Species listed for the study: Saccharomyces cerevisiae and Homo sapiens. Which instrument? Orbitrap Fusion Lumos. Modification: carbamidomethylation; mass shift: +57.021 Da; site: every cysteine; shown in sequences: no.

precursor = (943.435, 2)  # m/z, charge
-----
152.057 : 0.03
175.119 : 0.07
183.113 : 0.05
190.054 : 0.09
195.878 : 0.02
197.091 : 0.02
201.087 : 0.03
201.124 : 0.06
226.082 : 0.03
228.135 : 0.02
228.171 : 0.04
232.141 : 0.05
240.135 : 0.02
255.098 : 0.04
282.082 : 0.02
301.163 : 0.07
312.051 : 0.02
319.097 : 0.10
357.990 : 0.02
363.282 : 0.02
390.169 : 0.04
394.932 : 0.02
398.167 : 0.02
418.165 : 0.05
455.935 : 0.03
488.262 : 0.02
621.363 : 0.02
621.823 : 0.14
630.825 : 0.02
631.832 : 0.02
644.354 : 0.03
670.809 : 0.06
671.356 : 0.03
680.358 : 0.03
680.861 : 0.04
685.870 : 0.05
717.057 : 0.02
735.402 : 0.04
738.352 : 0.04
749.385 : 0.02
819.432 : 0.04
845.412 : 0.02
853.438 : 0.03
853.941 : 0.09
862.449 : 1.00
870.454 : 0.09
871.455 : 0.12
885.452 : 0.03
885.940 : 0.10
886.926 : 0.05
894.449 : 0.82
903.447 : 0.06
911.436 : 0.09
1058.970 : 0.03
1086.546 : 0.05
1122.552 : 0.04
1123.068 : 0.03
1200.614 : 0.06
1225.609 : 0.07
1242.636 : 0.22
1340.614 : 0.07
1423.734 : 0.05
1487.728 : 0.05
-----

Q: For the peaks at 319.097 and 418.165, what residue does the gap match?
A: The separation is 99.068, consistent with valine (V) at residue mass 99.068.

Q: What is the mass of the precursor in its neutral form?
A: 1884.855 Da = 2 × (m/z − 1.00728).

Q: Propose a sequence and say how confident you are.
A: (ac)-M(ox)EVKPPPGRPQPDS(ph)GR - 99%

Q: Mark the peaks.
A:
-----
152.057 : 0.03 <unassigned>
175.119 : 0.07 <y1>
183.113 : 0.05 <unassigned>
190.054 : 0.09 <b1>
195.878 : 0.02 <unassigned>
197.091 : 0.02 <unassigned>
201.087 : 0.03 <unassigned>
201.124 : 0.06 <unassigned>
226.082 : 0.03 <unassigned>
228.135 : 0.02 <unassigned>
228.171 : 0.04 <internal-VK>
232.141 : 0.05 <y2>
240.135 : 0.02 <unassigned>
255.098 : 0.04 <b2-CH4SO>
282.082 : 0.02 <unassigned>
301.163 : 0.07 <y3-H3PO4>
312.051 : 0.02 <unassigned>
319.097 : 0.10 <b2>
357.990 : 0.02 <unassigned>
363.282 : 0.02 <unassigned>
390.169 : 0.04 <a3>
394.932 : 0.02 <unassigned>
398.167 : 0.02 <unassigned>
418.165 : 0.05 <b3>
455.935 : 0.03 <unassigned>
488.262 : 0.02 <unassigned>
621.363 : 0.02 <unassigned>
621.823 : 0.14 <y12-H3PO4^2+>
630.825 : 0.02 <unassigned>
631.832 : 0.02 <unassigned>
644.354 : 0.03 <unassigned>
670.809 : 0.06 <y12^2+>
671.356 : 0.03 <unassigned>
680.358 : 0.03 <unassigned>
680.861 : 0.04 <unassigned>
685.870 : 0.05 <y13-H3PO4^2+>
717.057 : 0.02 <unassigned>
735.402 : 0.04 <y14-H3PO4^2+>
738.352 : 0.04 <y7-H3PO4>
749.385 : 0.02 <unassigned>
819.432 : 0.04 <unassigned>
845.412 : 0.02 <unassigned>
853.438 : 0.03 <unassigned>
853.941 : 0.09 <unassigned>
862.449 : 1.00 <unassigned>
870.454 : 0.09 <unassigned>
871.455 : 0.12 <unassigned>
885.452 : 0.03 <unassigned>
885.940 : 0.10 <unassigned>
886.926 : 0.05 <unassigned>
894.449 : 0.82 <b8>
903.447 : 0.06 <unassigned>
911.436 : 0.09 <p-CH4SO^2+>
1058.970 : 0.03 <unassigned>
1086.546 : 0.05 <unassigned>
1122.552 : 0.04 <unassigned>
1123.068 : 0.03 <unassigned>
1200.614 : 0.06 <unassigned>
1225.609 : 0.07 <unassigned>
1242.636 : 0.22 <y12-H3PO4>
1340.614 : 0.07 <y12>
1423.734 : 0.05 <b13-CH4SO>
1487.728 : 0.05 <b13>
-----

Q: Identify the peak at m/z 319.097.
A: m/z: 319.097 | Ion: b2 | Description: the first 2 residues (ME), charge 1+

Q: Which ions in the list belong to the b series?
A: b1, b2, b3, b8 and b13.

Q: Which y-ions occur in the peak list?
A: y1, y2 and y12.